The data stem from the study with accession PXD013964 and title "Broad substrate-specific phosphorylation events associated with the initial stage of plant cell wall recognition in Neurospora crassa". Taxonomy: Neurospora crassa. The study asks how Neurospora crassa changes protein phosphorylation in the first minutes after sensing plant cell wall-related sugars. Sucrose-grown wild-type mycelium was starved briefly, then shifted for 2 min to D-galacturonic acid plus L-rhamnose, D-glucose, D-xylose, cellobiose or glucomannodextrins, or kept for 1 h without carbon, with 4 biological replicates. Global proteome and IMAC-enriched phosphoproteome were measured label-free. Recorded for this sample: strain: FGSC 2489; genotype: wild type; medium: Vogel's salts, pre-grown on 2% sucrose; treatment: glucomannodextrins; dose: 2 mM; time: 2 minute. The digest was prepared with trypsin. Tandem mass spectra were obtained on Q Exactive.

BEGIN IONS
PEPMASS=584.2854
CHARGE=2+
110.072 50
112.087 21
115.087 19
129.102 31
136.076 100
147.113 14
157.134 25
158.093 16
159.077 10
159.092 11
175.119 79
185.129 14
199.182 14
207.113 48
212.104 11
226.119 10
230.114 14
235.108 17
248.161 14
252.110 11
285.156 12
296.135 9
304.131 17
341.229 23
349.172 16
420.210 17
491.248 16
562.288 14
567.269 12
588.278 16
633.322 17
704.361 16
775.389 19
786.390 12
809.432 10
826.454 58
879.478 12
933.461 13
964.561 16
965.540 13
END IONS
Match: YASAAAAAAASDK (prob. 0.99)
Modified residues: none
Molecular formula: C49H78N14O19
Monoisotopic mass: 1166.5568 Da
Explained intensity: 47%
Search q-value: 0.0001
Source protein: General negative regulator of transcription subunit (NCU03855, V5IKZ2)
Organism: Neurospora crassa
Neutral mass: 1166.556 Da
Residues the ladder does not order: Y1-A2, S3-A4, S11-D12
Peak annotations:
ion	m/z
y1	147.113
y3	349.172
y4	420.210
y5	491.248
y6	562.288
y7	633.322
y8	704.361
y9	775.389
y11	933.461
b2	235.108
y1-18	129.102
b3-18	304.131
b7-18	588.278
a2	207.113
internal ASA-18	212.104
internal ASA	230.114
internal AAAA	285.156
imm Y	136.076